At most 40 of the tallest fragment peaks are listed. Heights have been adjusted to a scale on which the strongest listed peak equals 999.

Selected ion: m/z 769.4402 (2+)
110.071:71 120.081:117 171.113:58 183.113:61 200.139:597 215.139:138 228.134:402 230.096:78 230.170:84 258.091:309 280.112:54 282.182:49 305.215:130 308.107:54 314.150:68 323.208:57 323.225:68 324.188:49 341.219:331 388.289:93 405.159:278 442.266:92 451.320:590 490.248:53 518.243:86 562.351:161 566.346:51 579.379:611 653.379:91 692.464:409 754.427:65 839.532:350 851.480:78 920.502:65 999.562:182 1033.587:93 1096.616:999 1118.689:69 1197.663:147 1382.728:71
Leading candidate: NLLTPC[Carbamidomethyl]FIQK[TMTpro], probability 0.99
Modifications: carbamidomethylation on C6 and a TMTpro tag on K10
Precursor error: -0.0 ppm
Share of listed intensity explained: 84%
Bond coverage: 8 of 9
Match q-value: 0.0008
Observed mass: 1536.866 Da
Stretches of unproven order: N1-L2
Labelled peaks:
120.081 → immonium F
200.139 → a2
215.139 → internal-LT
228.134 → b2
230.096 → internal-PC[Carbamidomethyl]-CO
258.091 → internal-PC[Carbamidomethyl]
280.112 → internal-C[Carbamidomethyl]F-CO
305.215 → whole tag
308.107 → internal-C[Carbamidomethyl]F
323.208 → b3-H2O
324.188 → b3-NH3
341.219 → b3
405.159 → internal-PC[Carbamidomethyl]F
442.266 → b4
451.320 → y1
518.243 → internal-PC[Carbamidomethyl]FI
562.351 → y2-NH3
579.379 → y2
692.464 → y3
839.532 → y4
999.562 → y5
1096.616 → y6
1197.663 → y7

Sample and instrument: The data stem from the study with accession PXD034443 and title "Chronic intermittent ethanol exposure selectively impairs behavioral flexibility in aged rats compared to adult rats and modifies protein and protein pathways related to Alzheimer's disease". Sample from Rattus norvegicus. Conditions of this sample: material: hippocampus; time: young adult (8 weeks old at start); tmt mix: ethanol gavage and water gavage rats; fraction: 10. Proteolytic enzyme: trypsin. The instrument used was Q Exactive HF.